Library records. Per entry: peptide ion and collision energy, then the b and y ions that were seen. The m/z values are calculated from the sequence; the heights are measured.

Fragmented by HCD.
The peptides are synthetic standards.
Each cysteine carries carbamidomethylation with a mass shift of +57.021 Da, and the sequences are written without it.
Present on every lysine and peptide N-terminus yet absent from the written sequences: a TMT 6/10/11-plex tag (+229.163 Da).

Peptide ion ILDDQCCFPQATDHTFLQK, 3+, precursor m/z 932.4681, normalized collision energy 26
343.254	38	b1
376.276	47	y1
456.338	24	b2
501.800	16	y6(2+)
504.334	51	y2
559.314	3	y7(2+)
571.365	49	b3
609.838	5	y8(2+)
617.418	50	y3
645.356	11	y9(2+)
686.392	65	b4
709.385	2	y10(2+)
757.912	42	y11(2+)
764.487	74	y4
814.451	42	b5
831.446	8	y12(2+)
865.534	67	y5
911.461	100	y13(2+)
965.935	11	b14(2+)
974.481	34	b6
991.477	4	y14(2+)
1002.593	35	y6
1016.459	10	b15(2+)
1055.506	3	y15(2+)
1089.993	6	b16(2+)
1113.020	3	y16(2+)
1117.620	19	y7
1134.512	51	b7
1146.535	5	b17(2+)
1170.533	2	y17(2+)
1210.564	3	b18(2+)
1218.668	24	y8
1227.075	4	y18(2+)
1281.581	66	b8
1417.764	4	y10
1506.692	8	b10
1514.816	29	y11
1577.729	4	b11
1661.885	2	y12
1678.777	3	b12
1793.804	8	b13

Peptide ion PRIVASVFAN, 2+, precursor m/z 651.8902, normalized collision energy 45
133.061	93	y1
204.098	29	y2
383.760	25	b5(2+)
427.276	100	b6(2+)
476.811	20	b7(2+)
483.324	14	b2
550.345	4	b8(2+)
596.408	6	b3
695.477	11	b4
766.514	16	b5
853.546	81	b6
952.614	24	b7

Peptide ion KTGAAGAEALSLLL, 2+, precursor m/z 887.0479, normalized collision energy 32
245.186	7	y2
508.319	6	b7(2+)
572.840	36	b8(2+)
587.428	2	b1
608.359	86	b9(2+)
664.901	74	b10(2+)
708.417	100	b11(2+)
764.959	19	b12(2+)
816.534	1	b4
821.501	9	b13(2+)
887.571	8	b5
1015.630	1	b7
1144.673	3	b8
1215.710	3	b9
1328.794	2	b10
1415.826	1	b11

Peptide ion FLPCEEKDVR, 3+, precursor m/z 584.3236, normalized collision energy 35
175.119	12	y1
274.187	100	y2
373.740	2	y4(2+)
377.239	14	b1
438.261	3	y5(2+)
490.323	20	b2
631.324	11	y8(2+)
681.878	2	b7(2+)
687.866	4	y9(2+)
739.392	84	b8(2+)
788.926	3	b9(2+)
876.449	1	b5

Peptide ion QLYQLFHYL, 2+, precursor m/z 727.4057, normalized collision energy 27
295.165	6	y2
358.229	2	b1
432.224	24	y3
471.313	2	b2
579.293	5	y4
580.327	100	b7(2+)
634.376	3	b3
661.858	54	b8(2+)
692.377	1	y5
762.435	10	b4
875.519	19	b5
1022.587	41	b6
1096.583	1	y8
1159.646	3	b7